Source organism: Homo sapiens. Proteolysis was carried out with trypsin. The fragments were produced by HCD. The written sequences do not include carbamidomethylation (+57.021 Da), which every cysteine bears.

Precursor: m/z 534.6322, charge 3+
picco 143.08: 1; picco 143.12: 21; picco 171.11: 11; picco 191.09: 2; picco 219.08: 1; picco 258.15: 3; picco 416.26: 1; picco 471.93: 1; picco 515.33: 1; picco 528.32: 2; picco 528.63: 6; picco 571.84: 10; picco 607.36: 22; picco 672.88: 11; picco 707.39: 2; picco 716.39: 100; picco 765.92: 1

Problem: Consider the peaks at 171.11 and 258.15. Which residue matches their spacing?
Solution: A gap of 87.04 fits serine (S), residue mass 87.03.

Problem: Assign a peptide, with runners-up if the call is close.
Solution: AVSMASAARELVIQR [0.99]

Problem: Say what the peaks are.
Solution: [(416.26, "y3"), (515.33, "y4"), (528.32, "y9^2+"), (571.84, "y10^2+"), (607.36, "y11^2+"), (672.88, "y12^2+"), (716.39, "y13^2+"), (765.92, "y14^2+"), (171.11, "b2"), (258.15, "b3"), (707.39, "y13-H2O^2+"), (143.12, "a2"), (528.63, "precursor-H2O^3+"), (143.08, "internal AA"), (191.09, "internal SM-CO"), (219.08, "internal SM")]

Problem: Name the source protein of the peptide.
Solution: B box and SPRY domain-containing protein (BSPRY, Q5W0U4), residues 99 to 113.

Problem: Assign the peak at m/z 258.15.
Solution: The peak at m/z 258.15 is assigned to b3, which represents the first 3 residues (AVS), charge 1+.